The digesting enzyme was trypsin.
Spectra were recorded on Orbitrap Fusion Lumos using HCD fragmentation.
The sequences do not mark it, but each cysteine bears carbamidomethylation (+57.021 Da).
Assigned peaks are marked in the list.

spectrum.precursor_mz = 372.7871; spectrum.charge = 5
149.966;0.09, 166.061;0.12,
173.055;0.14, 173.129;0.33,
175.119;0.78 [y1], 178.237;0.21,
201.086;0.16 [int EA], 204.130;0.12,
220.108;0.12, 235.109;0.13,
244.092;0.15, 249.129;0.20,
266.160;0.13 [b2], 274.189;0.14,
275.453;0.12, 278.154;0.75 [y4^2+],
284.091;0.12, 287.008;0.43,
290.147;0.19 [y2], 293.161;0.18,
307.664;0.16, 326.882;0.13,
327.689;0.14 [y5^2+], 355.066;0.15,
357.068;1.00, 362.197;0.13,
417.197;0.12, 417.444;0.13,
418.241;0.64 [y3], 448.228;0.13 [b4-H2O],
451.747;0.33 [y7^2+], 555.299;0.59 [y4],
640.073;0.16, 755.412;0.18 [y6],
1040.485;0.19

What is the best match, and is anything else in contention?
KHEAFETDFTVHKDR, 0.99

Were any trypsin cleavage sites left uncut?
The enzyme failed to cut after K1 and K13, giving a count of 2.